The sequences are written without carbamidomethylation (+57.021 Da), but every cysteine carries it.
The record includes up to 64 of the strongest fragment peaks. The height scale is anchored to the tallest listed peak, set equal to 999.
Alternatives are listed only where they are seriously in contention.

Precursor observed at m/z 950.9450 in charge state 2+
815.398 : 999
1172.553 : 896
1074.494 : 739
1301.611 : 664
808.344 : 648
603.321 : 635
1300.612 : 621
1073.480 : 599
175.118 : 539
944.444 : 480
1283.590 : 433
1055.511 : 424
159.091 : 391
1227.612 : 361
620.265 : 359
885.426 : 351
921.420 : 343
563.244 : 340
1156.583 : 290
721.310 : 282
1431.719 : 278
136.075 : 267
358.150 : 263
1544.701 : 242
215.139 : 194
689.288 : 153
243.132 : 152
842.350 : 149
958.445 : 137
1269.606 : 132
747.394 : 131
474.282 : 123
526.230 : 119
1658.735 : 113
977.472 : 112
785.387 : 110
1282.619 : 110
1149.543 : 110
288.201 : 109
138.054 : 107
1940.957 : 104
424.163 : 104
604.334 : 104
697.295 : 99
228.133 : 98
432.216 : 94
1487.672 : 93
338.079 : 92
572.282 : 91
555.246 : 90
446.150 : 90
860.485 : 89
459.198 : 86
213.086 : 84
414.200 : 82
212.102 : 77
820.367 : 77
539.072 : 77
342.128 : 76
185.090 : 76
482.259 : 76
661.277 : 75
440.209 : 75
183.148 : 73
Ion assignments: imm W at 159.091, y(1) at 175.118, PD-CO internal at 185.090, PD internal at 213.086, a(2) at 215.139, b(2) at 243.132, y(2) at 288.201, EPD internal at 342.128, NGW internal at 358.150, b(4) at 414.200, y(3) at 474.282, y(4) at 603.321, y(6) at 815.398, y(7) at 944.444, y(8) at 1073.480, y(9) at 1172.553, y(10)-H2O at 1283.590, y(11) at 1487.672, y(12) at 1544.701, y(13) at 1658.735
First choice: IENGWQ[Deamidated]VEEPDEWLR
How sure: 0.40
Other contenders: IEN[Deamidated]GWQVEEPDEWLR [0.30]; IENGWQVEEPDEWLR as its M+1 isotope [0.15]
Protein match: Alpha-1,4 glucan phosphorylase (MEDL_3812, A0A8S3PZL0)
Neutral mass: 1899.875 Da

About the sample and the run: The specimen is from Mytilus edulis. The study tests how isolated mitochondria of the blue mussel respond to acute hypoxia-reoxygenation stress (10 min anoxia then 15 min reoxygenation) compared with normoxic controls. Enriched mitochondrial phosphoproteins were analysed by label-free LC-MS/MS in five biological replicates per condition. The sample: material: digestive gland mitochondria; extract: phosphoprotein enrichment; treatment: hypoxia-reoxygenation (10 min anoxia, 15 min reoxygenation). The digesting enzyme was trypsin. Which instrument? Q Exactive.